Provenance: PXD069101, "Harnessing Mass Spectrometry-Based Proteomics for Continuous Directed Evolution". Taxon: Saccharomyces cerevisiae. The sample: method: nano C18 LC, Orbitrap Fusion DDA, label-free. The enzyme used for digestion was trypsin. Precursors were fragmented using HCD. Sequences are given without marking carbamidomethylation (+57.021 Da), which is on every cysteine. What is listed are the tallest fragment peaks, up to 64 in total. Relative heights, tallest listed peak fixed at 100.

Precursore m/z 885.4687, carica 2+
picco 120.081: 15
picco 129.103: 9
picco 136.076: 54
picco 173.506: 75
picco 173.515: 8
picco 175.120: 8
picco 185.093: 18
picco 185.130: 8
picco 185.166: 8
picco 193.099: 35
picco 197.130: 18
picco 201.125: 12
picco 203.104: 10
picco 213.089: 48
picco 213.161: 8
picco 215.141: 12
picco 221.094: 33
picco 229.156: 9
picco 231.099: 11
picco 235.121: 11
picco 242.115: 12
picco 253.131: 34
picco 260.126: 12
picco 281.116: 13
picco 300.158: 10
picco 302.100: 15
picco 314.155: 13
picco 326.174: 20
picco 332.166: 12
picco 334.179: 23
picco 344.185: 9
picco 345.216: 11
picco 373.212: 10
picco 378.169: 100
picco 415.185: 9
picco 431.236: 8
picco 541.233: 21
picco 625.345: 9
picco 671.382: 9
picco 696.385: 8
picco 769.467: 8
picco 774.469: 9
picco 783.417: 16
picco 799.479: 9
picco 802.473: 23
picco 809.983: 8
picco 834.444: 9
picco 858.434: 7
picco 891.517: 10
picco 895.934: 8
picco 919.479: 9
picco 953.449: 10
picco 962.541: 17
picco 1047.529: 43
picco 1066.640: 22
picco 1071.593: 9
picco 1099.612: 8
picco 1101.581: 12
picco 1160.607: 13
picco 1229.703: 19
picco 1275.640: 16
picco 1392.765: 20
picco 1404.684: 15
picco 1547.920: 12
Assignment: MSLVKPLPSIYYPDF - secure
PTMs: none
Calculated monoisotopic mass: 1768.9110 Da
Error: +6.7 ppm
Share of listed intensity explained: 28%
Bond coverage: 7 of 14
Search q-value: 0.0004
Protein's organism: Saccharomyces cerevisiae
Neutral mass: 1768.923 Da
Peptide ends: one end was not made by the enzyme
Fragment matches: y2 = 281.116, y3 = 378.169, y4 = 541.233, b3 = 332.166, b4 = 431.236, b7 = 769.467, b10 = 1066.640, b11 = 1229.703, b12 = 1392.765, b3-H2O = 314.155, internal-PLPSIY = 671.382, imm F = 120.081, imm Y = 136.076